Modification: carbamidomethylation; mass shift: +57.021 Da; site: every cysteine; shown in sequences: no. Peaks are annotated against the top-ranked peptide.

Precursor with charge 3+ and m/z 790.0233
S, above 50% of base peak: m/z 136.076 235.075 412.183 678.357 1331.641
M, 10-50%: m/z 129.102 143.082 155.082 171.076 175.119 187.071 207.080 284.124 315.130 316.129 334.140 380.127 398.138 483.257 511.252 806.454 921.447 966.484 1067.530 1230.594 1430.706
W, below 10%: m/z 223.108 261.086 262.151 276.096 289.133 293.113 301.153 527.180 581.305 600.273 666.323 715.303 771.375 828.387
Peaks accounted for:
y1 +R 175.12
y2 +S 262.15
y5 +GYV 581.31
y6 +P 678.36
y7 +K 806.45
y8 +C 966.48
y9 +T 1067.53
y10 +Y 1230.59
y11 +T 1331.64
y11^2+ 666.32
y12 +V 1430.71
y16^2+ 921.45
b2 +M(+15.99)S 235.08
b3 +Y 398.14
b4 +E 527.18
y13-NH3^2+ 771.38
b2-CH4SO 171.08
b3-CH4SO 334.14
b3-H2O 380.13
a2 207.08
internal PG 155.08
internal GE 187.07
internal EPG 284.12
internal CK 289.13
internal YE 293.11
internal GEQ 315.13
internal PGEQ 412.18
internal PGEQV 511.25
Imm-Y 136.08
Sequence: M(+15.99)SYEPGEQVTYTCKPGYVSR
Estimated confidence: 0.99
Modified residues: oxidation on M1
Chemical formula: C102H154N26O35S2
Theoretical neutral mass: 2367.0511 Da
Mass error: -1.3 ppm
Bonds covered: 13 of 19
Neutral mass: 2367.048 Da
Order taken from the database: M1-S2, P5-Q8, G16-V18

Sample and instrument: Proteins were cut into peptides with trypsin. Instrument used: Q Exactive.